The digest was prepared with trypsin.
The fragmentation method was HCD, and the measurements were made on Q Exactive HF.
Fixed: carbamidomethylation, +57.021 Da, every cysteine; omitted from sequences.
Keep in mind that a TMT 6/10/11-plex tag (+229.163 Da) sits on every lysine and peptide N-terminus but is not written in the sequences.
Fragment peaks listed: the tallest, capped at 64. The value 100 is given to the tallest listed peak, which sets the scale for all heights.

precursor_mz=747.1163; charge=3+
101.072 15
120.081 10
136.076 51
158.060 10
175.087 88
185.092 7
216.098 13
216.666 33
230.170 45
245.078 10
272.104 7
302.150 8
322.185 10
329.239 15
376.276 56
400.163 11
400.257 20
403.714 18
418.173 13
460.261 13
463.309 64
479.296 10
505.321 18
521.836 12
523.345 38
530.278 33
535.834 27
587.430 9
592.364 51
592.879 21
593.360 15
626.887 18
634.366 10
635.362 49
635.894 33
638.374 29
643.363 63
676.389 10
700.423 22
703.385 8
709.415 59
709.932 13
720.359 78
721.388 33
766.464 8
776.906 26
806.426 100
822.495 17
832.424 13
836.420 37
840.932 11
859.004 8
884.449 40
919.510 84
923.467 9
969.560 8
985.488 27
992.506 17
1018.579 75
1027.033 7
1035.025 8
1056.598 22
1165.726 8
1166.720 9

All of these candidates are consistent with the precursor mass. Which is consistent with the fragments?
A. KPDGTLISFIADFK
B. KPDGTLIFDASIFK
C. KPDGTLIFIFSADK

The answer is KPDGTLISFIADFK, option A.

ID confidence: almost certain, 99%
Annotation: 709.415 [y4], 376.276 [y1], 230.170 [cleaved tag], 523.345 [y2], 635.894 [b8²⁺], 638.374 [y3], 535.834 [b6²⁺], 1056.598 [y7], 700.423 [b9-H2O²⁺], 400.257 [b3²⁺], 626.887 [b8-H2O²⁺], 822.495 [y5], 479.296 [b5²⁺], 120.081 [Imm-F], 587.430 [b1], 1166.720 [b7-NH3], 859.004 [b12²⁺], 969.560 [y6], 1165.726 [b7-H2O]